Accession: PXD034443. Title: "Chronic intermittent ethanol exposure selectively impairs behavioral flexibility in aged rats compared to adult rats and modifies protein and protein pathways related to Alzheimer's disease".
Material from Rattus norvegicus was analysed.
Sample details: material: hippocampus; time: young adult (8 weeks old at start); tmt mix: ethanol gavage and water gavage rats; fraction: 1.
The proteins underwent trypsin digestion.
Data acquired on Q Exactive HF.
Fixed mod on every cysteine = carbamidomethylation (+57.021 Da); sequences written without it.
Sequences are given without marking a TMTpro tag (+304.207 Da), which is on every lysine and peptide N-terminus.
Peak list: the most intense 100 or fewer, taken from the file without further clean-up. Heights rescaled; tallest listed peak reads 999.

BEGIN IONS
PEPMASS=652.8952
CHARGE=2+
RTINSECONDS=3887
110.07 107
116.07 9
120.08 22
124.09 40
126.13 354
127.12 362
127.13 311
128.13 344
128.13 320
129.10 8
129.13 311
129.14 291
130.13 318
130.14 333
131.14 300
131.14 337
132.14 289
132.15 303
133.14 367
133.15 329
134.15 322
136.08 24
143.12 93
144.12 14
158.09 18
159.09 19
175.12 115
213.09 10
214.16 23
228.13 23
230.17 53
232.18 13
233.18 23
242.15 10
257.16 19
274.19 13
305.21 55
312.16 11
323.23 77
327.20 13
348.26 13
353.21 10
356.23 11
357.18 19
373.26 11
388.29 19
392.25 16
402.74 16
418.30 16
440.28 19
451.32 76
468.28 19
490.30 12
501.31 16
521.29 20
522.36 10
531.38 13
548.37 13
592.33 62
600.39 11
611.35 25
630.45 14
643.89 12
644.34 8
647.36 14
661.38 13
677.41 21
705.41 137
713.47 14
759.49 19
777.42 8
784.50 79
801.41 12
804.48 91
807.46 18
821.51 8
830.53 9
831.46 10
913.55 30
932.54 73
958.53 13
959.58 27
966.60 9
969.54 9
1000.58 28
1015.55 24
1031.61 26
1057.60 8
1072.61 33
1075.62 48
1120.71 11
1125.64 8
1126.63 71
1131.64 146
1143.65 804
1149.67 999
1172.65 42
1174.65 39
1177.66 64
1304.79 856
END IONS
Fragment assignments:
y1 175.12
y2 274.19
y3 373.26
y4 501.31
y5 600.39
y6 713.47
y7 784.50
y8 913.55
b1 392.25
b2 521.29
b3 592.33
b4 705.41
b5 804.48
b6 932.54
b7 1031.61
y1-NH3 158.09
y2-NH3 257.16
y3-NH3 356.23
a4 677.41
parent-H2O++ 643.89
parent 1304.79
intact tag 305.21
tag reporter 126.13
tag reporter 127.12
tag reporter 127.13
tag reporter 128.13
tag reporter 128.13
tag reporter 129.13
tag reporter 129.14
tag reporter 130.13
tag reporter 130.14
tag reporter 131.14
tag reporter 131.14
tag reporter 132.14
tag reporter 132.15
tag reporter 133.14
tag reporter 133.15
tag reporter 134.15
Plausible peptides:
1. SEALVQVVR - 99%
PTMs: only the fixed ones
Chemical formula: C51[13C]7H102N14[15N]2O17
Precursor mass error: -2.0 ppm
Intensity explained: 67%
Cleavages seen: 8 of 8
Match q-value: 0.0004
Organism: Rattus norvegicus
Neutral mass: 1303.776 Da
Order not fixed by the main ion series: none